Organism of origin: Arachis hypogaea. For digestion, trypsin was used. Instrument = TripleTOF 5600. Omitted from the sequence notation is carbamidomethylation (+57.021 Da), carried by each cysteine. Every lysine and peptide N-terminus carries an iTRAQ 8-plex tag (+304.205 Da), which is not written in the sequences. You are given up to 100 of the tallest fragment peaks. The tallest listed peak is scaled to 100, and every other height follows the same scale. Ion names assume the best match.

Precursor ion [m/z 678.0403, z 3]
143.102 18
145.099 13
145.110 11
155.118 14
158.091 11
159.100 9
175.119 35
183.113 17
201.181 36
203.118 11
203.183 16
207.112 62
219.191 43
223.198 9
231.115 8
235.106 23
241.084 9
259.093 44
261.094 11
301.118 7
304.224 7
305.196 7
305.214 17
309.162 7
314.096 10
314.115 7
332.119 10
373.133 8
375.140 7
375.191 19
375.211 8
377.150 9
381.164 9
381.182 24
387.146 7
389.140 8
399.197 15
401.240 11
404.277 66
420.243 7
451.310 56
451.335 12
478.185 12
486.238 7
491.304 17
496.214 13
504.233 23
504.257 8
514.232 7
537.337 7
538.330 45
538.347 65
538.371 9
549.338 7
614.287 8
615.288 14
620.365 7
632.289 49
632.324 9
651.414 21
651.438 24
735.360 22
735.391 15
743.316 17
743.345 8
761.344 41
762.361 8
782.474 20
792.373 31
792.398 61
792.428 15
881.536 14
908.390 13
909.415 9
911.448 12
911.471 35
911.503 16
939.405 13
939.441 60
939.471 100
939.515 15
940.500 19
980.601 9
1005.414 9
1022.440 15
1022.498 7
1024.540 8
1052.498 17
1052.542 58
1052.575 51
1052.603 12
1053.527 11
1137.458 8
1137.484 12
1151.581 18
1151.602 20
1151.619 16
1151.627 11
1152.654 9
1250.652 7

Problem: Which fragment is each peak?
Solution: 404.277 is b1, 451.310 is y1, 491.304 is b2, 538.347 is y2, 620.365 is b3, 651.438 is y3, 735.391 is b4, 782.474 is y4, 792.398 is b5, 881.536 is y5, 911.471 is a6, 939.471 is b6, 980.601 is y6, 1052.542 is b7, 1151.627 is b8

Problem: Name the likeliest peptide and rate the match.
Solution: VSEDGFLVVMLSK [almost certain]

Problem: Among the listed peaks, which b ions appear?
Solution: b1, b2, b3, b4, b5, b6, b7 and b8.

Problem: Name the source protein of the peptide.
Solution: mitogen-activated protein kinase kinase (Ahy_B04g068937, A0A444ZB48), residues 376 to 388 (not unique: other genes encoding it, 1).

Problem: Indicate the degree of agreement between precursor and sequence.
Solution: -26.8 ppm, based on a calculated m/z of 678.0585.